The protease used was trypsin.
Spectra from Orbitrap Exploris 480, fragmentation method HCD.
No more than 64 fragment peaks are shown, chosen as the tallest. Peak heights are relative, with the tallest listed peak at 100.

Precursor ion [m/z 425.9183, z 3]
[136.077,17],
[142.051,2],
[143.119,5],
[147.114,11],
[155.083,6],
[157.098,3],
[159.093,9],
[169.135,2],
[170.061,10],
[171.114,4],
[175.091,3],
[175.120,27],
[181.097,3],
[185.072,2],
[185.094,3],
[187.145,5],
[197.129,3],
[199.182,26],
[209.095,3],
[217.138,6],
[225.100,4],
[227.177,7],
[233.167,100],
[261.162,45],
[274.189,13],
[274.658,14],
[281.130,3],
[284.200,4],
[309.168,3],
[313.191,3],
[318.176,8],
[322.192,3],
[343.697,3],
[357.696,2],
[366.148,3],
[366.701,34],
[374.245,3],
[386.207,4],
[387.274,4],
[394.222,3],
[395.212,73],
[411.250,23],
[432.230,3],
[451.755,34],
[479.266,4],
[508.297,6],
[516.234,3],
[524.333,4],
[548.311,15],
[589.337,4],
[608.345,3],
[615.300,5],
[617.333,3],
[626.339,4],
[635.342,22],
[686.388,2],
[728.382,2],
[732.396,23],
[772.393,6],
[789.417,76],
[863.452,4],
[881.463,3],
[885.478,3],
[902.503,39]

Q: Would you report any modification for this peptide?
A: No reportable modification.

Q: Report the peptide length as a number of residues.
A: 11 amino acid residues.

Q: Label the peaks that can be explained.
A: 175.120 y1; 274.189 y2; 411.250 y3; 548.311 y4; 274.658 y4²⁺; 635.342 y5; 318.176 y5²⁺; 732.396 y6; 366.701 y6²⁺; 789.417 y7; 395.212 y7²⁺; 902.503 y8; 451.755 y8²⁺; 508.297 y9²⁺; 261.162 b2; 374.245 b3; 394.222 y3-NH3; 617.333 y5-H2O; 309.168 y5-H2O²⁺; 357.696 y6-H2O²⁺; 772.393 y7-NH3; 386.207 y7-H2O²⁺; 885.478 y8-NH3; 233.167 a2; 143.119 internal LG-CO; 155.083 internal GP; 157.098 internal PS-CO; 171.114 internal LG; 185.094 internal PS; 199.182 internal IL-CO; 225.100 internal SH; 227.177 internal IL; 284.200 internal ILG

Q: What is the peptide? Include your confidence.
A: IFILGPSHHVR [secure, 99%]

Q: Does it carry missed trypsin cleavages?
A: It has none.